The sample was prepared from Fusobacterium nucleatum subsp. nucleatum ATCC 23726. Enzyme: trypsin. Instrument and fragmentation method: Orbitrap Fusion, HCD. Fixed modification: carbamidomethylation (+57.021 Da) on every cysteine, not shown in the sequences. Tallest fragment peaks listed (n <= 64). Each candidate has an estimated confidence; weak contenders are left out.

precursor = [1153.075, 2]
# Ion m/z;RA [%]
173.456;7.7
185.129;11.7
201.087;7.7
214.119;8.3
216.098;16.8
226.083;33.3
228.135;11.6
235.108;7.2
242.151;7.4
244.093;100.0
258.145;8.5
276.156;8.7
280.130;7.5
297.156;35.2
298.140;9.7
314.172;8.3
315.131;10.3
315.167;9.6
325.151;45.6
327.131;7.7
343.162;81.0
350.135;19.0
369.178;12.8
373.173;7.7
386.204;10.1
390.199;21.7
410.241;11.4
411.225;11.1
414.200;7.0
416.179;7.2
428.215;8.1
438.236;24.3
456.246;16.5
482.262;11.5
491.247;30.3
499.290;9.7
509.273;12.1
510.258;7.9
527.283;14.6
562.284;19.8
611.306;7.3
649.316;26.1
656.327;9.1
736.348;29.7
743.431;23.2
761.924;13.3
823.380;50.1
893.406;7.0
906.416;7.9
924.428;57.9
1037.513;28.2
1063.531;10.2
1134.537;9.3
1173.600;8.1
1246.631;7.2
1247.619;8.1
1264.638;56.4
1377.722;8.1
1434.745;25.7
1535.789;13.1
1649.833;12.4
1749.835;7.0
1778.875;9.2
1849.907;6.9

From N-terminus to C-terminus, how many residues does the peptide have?
22 residues long.

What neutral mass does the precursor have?
2304.135 Da = 2 × (m/z − 1.00728).

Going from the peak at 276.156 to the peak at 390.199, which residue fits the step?
A difference of 114.043 is observed; it matches asparagine (N), residue mass 114.043.

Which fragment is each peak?
244.09 is b2 | 343.16 is b3 | 924.43 is y9 | 1264.64 is y12 | 823.38 is y8 | 325.15 is b3-H2O | 226.08 is b2-H2O | 491.25 is y4 | 736.35 is y7 | 1037.51 is y10 | 649.32 is y6 | 1434.75 is y14 | 438.24 is b4-H2O | 390.20 is y3 | 562.28 is y5 | 216.10 is a2 | 456.25 is b4 | 527.28 is b5 | 1535.79 is y15 | 1649.83 is y16 | 509.27 is b5-H2O | 185.13 is int. LA | 228.14 is int. IN | 315.13 is int. AEN | 386.20 is int. NTGI | 499.29 is a5 | 315.17 is a3 | 1134.54 is y11-NH3 | 1778.88 is y17 | 656.33 is b6 | 276.16 is y2 | 258.15 is y2-H2O | 214.12 is int. NV | 314.17 is int. LAE | 1247.62 is y12-NH3 | 1377.72 is y13 | 428.22 is int. LAEN | 510.26 is b5-NH3 | 906.42 is y9-H2O | 373.17 is y3-NH3 | 201.09 is int. AE | 1246.63 is y12-H2O | 416.18 is int. AENT | 1849.91 is y18

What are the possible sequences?
ENVLAENTGIINLTSSSATNEK (0.99)